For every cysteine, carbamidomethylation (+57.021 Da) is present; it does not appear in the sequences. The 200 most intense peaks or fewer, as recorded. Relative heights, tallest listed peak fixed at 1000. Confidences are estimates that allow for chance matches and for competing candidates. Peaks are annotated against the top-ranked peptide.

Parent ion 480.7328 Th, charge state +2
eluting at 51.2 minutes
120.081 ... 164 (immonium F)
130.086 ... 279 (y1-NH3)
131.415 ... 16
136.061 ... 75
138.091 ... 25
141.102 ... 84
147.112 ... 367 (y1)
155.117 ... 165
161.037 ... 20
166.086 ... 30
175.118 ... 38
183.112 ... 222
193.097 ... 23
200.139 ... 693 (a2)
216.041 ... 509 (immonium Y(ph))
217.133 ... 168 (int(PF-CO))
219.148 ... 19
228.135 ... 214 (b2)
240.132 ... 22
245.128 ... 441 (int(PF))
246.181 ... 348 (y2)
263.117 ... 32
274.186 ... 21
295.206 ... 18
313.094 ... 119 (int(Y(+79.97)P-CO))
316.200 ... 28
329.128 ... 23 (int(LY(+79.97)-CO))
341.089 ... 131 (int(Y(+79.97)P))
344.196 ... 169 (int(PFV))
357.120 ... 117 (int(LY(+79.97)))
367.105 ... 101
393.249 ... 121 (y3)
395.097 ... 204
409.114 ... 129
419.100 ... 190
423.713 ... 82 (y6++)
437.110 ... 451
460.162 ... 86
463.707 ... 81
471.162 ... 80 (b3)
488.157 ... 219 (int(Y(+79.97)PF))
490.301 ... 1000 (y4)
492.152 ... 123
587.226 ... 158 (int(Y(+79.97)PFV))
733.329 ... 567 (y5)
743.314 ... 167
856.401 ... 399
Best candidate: NLY(+79.97)PFVK (confident, 99%)
Modified residues: phosphorylation on Y3
Elemental formula: C44H66N9O13P
Monoisotopic mass: 959.4518 Da
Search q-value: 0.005
Protein match: Bifunctional purine biosynthesis protein ATIC (ATIC, P31939)
Residues: 102-108
Termini: one end was not made by the enzyme
Order taken from the database: none

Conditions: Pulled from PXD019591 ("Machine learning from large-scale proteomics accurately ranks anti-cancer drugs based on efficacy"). The sample is from Homo sapiens. Sample details: material: cancer cell line. Proteolysis was carried out with trypsin. MS/MS acquired on Q Exactive Plus.